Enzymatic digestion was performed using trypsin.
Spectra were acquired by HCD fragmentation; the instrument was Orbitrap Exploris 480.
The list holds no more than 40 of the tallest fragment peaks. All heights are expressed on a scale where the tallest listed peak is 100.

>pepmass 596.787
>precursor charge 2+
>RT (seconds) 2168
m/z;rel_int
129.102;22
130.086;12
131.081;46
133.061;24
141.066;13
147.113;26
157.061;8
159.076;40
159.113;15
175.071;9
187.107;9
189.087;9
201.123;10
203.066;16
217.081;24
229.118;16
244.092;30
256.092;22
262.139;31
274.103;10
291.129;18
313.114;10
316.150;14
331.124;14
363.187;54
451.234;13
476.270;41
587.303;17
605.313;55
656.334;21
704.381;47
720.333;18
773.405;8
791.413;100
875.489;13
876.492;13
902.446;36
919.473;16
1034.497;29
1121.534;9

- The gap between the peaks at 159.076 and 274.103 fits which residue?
  Gap 115.027: aspartate (D), residue mass 115.027.

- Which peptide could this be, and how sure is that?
  ASDQSVELTDK (near certain)

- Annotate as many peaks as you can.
    129.102 y1-H2O
  130.086 y1-NH3
  131.081 a2
  141.066 b2-H2O
  147.113 y1
  159.076 b2
  159.113 internal SV-CO
  175.071 internal SD-CO
  187.107 internal SV
  189.087 internal TD-CO
  201.123 internal VE-CO
  203.066 internal SD
  217.081 internal TD
  229.118 internal VE
  244.092 internal DQ
  256.092 b3-H2O
  262.139 y2
  274.103 b3
  313.114 internal SDQ-H2O
  316.150 internal SVE
  331.124 internal SDQ
  363.187 y3
  451.234 y8-H2O 2+
  476.270 y4
  587.303 y5-H2O
  605.313 y5
  704.381 y6
  773.405 y7-H2O
  791.413 y7
  902.446 y8-NH3
  919.473 y8
  1034.497 y9
  1121.534 y10

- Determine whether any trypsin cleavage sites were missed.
  None present.

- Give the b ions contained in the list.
  b2 and b3.